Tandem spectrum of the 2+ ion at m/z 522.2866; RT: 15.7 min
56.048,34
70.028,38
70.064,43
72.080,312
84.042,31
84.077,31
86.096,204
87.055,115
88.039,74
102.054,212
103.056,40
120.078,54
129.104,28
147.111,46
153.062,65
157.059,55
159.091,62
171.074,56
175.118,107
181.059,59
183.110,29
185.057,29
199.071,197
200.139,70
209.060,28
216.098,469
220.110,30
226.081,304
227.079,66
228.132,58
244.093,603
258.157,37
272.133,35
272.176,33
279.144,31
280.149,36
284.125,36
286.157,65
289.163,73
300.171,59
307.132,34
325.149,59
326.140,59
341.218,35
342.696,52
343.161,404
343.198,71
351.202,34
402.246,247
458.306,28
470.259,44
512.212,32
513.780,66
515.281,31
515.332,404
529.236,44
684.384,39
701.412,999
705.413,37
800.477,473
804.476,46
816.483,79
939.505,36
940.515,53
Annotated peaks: 72.08 = imm. V, 86.10 = imm. L/I, 87.06 = a1, 102.05 = imm. E, 103.06 = imm. E iso1, 159.09 = imm. W, 175.12 = y1, 216.10 = a2, 226.08 = b2-H2O, 244.09 = b2, 272.13 = y2-NH3, 272.18 = internal-WL-CO, 286.16 = internal-VW, 289.16 = y2, 300.17 = internal-WL, 325.15 = b3-H2O, 326.14 = b3-NH3, 341.22 = internal-LLN, 342.70 = y5-NH3++, 343.16 = b3, 351.20 = y5++, 402.25 = y3, 512.21 = b4-NH3, 513.78 = prec-NH3++, 515.33 = y4, 529.24 = b4, 684.38 = y5-NH3, 701.41 = y5, 800.48 = y6
Possible peptides:
* NEVWLLNR (99%)
Modified residues: none; Molecular formula: C47H74N14O13; Monoisotopic mass: 1042.5560 Da; Precursor error: +2.6 ppm; Matched intensity: 77%; Cleavages seen: 6 of 7; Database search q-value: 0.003; Precursor neutral mass: 1042.559 Da; Specificity: one end was not made by the enzyme; Order not shown by the fragments: N1-E2

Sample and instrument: The sample material stems from Sus scrofa domesticus. Digestion: trypsin. Fragmentation by CID.